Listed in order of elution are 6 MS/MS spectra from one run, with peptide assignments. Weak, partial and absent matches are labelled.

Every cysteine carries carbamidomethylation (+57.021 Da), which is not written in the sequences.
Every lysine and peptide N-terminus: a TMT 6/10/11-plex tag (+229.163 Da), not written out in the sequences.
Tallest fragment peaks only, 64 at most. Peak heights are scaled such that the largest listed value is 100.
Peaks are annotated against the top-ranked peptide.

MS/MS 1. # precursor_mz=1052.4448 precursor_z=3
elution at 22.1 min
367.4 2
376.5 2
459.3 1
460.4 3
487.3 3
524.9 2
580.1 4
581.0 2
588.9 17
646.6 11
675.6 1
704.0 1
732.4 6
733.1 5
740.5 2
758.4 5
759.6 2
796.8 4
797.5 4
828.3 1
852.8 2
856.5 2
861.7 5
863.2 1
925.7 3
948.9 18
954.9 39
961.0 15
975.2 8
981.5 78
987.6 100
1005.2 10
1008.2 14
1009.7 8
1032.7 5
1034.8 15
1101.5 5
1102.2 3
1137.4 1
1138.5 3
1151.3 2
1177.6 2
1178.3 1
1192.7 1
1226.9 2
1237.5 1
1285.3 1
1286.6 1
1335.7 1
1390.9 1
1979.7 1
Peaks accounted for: 376.5 y1+ +K, 367.4 y2++ +K, 460.4 y4++ +GE, 588.9 y6++ +QE, 646.6 y7++ +D, 732.4 y9++ +GD, 796.8 y10++ +E, 861.7 y11++ +E, 1009.7 y13++ +S(ph)E, 487.3 b3+ +TGV, 1138.5 b8+, 1979.7 b15+, 1101.5 y15-H3PO4++, 758.4 b6-H3PO4+, 981.5 b15-H2O++, 1005.2 b16-H3PO4++ or b7-H2O+
Top candidate: TGVTST(ph)S(ph)DS(ph)EEEGDDQEGEKK 55% or TGVT(ph)STS(ph)DS(ph)EEEGDDQEGEKK 20% or TGVTS(ph)TS(ph)DS(ph)EEEGDDQEGEKK 15%

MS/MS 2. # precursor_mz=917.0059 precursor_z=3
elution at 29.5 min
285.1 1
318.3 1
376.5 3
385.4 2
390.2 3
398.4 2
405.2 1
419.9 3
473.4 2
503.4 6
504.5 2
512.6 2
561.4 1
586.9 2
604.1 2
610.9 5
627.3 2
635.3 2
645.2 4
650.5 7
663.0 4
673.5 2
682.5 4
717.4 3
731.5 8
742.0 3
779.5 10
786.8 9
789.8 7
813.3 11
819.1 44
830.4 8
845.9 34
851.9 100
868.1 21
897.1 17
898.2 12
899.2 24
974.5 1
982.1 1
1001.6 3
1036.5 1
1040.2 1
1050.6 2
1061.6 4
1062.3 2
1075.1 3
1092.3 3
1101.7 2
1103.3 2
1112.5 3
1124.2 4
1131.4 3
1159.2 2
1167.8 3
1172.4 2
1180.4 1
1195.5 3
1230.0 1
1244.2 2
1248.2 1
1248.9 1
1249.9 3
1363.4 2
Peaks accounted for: 390.2 y3+ +QSR, 503.4 y4+ +L, 650.5 y5+ +F, 779.5 y6+ +E, 1061.6 y8+ +S(ph)D, 610.9 b8++, 1050.6 b15++, 1124.2 b16++ +F, 682.5 b4-H2O+, 731.5 b11-H3PO4++, 1001.6 b15-H3PO4++, 1075.1 b16-H3PO4++, 1131.4 b17-H3PO4++, 1195.5 b18-H3PO4++, 504.5 y4+ M+1
Top candidate: SRINS(ph)S(ph)GES(ph)GDES(ph)DEFLQSR 55% or S(ph)RINSS(ph)GES(ph)GDES(ph)DEFLQSR 25% or S(ph)RINS(ph)SGES(ph)GDES(ph)DEFLQSR 10%

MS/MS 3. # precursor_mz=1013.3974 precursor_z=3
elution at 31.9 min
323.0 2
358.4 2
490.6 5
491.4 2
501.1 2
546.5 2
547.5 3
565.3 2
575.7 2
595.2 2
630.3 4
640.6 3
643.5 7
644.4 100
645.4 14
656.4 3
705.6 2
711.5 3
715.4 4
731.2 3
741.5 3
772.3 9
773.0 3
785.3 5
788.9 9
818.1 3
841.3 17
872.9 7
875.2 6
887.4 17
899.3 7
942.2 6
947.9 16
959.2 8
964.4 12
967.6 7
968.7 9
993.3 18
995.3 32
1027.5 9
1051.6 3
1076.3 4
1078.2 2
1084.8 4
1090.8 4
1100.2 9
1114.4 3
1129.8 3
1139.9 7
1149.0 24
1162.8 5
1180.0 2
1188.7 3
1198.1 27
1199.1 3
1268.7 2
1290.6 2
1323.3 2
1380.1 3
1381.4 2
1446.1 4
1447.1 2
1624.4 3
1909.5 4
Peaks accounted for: 644.4 y5+, 715.4 y6+ +A, 887.4 y8+ +DG, 565.3 y10++ +EL, 731.2 b4+, 818.1 b5+ +S, 875.2 b6+ +G, 1323.3 b10+, 1624.4 b13+ +GDE, 1909.5 b16+ +DGL, 1076.3 b18++ +EL, 1198.1 b21++ +DGA, 1027.5 b18-H3PO4++, 1084.8 b19-H3PO4++, 1149.0 b21-H3PO4++, 772.3 y7+ or y14++, 645.4 y5+ M+1
Top candidate: CSSS(ph)SGGGS(ph)S(ph)GDEDGLELDGAPGGGK 20% or CSSS(ph)S(ph)GGGS(ph)SGDEDGLELDGAPGGGK 15% or CSSS(ph)S(ph)GGGSS(ph)GDEDGLELDGAPGGGK 15% or CSSSS(ph)GGGS(ph)S(ph)GDEDGLELDGAPGGGK 10%

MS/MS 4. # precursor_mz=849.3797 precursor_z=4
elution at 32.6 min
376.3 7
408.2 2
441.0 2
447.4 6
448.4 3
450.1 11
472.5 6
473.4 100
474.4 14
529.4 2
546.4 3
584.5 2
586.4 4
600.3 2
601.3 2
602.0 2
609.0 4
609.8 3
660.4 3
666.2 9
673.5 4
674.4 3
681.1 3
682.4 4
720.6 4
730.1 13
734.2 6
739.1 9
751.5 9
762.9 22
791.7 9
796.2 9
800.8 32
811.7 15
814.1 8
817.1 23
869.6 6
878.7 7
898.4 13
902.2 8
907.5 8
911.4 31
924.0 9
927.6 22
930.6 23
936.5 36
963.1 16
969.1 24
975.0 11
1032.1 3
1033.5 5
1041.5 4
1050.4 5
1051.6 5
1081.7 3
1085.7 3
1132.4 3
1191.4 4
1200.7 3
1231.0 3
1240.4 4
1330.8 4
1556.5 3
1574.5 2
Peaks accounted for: 376.3 y1+ +K, 473.4 y2+ +P, 586.4 y3+ +L, 673.5 y4+ +S, 898.4 y6+ +PQ, 450.1 y6++, 609.0 y9++ +GCT, 762.9 y12++ +GSY, 811.7 y13++ +V, 911.4 y15++ +PT, 682.4 b4+, 1574.5 b12+, 936.5 b15++ +PTV, 902.2 y15-H2O++, 584.5 b4-H3PO4+, 751.5 b5-H3PO4+, 1556.5 b12-H2O+, 927.6 b15-H2O++, 474.4 y2+ M+1
Top candidate: TAS(ph)IS(ph)S(ph)SPSEGTPTVGSYGCTPQSLPK 15% or TAS(ph)IS(ph)SS(ph)PSEGTPTVGSYGCTPQSLPK 15% or TAS(ph)ISS(ph)S(ph)PSEGTPTVGSYGCTPQSLPK 10% or T(ph)ASIS(ph)S(ph)SPSEGTPTVGSYGCTPQSLPK 10%

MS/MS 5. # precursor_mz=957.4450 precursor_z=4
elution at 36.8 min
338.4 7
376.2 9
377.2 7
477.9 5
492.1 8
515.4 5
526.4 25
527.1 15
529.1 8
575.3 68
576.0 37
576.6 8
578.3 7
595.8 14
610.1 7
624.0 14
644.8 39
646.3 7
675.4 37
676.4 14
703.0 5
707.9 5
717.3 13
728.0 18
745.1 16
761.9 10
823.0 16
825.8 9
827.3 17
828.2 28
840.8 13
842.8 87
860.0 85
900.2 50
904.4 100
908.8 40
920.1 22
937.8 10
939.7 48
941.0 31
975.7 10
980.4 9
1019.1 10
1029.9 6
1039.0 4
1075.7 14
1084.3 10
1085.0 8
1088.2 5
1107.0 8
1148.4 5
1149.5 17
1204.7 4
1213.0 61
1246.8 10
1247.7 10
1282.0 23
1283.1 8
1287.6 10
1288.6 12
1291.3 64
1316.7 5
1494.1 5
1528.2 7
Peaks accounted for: 376.2 y1+ +K, 578.3 y3+ +TT, 675.4 y4+ +P, 338.4 y4++, 1149.5 y8+, 575.3 y8++, 937.8 y14++, 646.3 b3+ +CQQ, 827.3 b11++, 1084.3 b16++, 1148.4 b17++ +E, 1213.0 b18++ +Q, 477.9 y7-H3PO4++, 526.4 y8-H3PO4++, 610.1 y9-H3PO4++, 717.3 y11-H3PO4++, 1494.1 y24-H3PO4++, 492.1 b6-H3PO4++, 624.0 b8-H3PO4++, 676.4 y4+ M+1
Top candidate: CQQPRT(ph)PS(ph)PLVLEGTIEQSS(ph)PPLS(ph)PTTK 75% or CQQPRT(ph)PS(ph)PLVLEGTIEQS(ph)SPPLS(ph)PTTK 10%

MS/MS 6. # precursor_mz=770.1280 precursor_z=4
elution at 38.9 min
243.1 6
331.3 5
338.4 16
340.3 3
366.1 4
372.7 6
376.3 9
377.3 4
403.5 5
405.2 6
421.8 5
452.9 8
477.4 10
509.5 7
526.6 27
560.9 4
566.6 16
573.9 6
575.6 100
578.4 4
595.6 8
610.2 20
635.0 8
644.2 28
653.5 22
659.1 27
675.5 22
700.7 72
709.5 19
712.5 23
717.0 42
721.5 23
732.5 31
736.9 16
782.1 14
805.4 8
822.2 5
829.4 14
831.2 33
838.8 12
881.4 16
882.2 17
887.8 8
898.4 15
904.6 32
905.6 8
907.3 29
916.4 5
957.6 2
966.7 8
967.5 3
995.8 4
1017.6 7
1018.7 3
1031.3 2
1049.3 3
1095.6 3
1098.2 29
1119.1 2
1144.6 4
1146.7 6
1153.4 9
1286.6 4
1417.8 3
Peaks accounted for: 376.3 y1+ +K, 477.4 y2+ +T, 578.4 y3+ +T, 675.5 y4+ +P, 338.4 y4++, 421.8 y5++ +S(ph), 575.6 y8++ +PPL, 659.1 y9++ +S(ph), 831.2 y12++ +EQS, 966.7 y15++ +GTI, 1031.3 y16++ +E, 331.3 b1+ +T, 805.4 b5+, 904.6 b6+ +V, 1017.6 b7+ +L, 1146.7 b8+ +E, 1417.8 b11+ +GTI, 709.5 b11++, 881.4 b14++ +EQS, 372.7 y5-H3PO4++, 653.5 y10-H3PO4++, 782.1 y12-H3PO4++, 838.8 y13-H3PO4++, 957.6 y15-H2O++, 1144.6 y19-H3PO4++, 1286.6 b10-H2O+, 700.7 b11-H2O++, 1153.4 b19-H3PO4++, 905.6 b6+ M+1, 1018.7 b7+ M+1
Top candidate: TPS(ph)PLVLEGTIEQSS(ph)PPLS(ph)PTTK 80% or TPS(ph)PLVLEGTIEQS(ph)SPPLS(ph)PTTK 5%

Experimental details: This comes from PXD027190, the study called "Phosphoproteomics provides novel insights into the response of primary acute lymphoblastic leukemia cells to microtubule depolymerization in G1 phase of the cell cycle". Species sampled: Homo sapiens. RIPA lysis, FASP trypsin/LysC digestion, TMT10-plex labelling, TiO2 and Fe-NTA phosphopeptide enrichment, basic pH RP fractionation into 18 super-fractions, nanoLC C18, Orbitrap Fusion Lumos SPS-MS3. Conditions of this sample: strain: ALL-5 primary acute lymphoblastic leukemia cells; material: cells (G1 phase, elutriated); health: acute lymphoblastic leukemia; medium: Iscove's Modified Dulbecco's Medium with supplements; extract: phosphopeptide enriched (TiO2 and Fe-NTA). Digestion: trypsin. The experiment used Orbitrap Fusion Lumos as its mass spectrometer. Expect fragment mass errors of up to 0.5 m/z.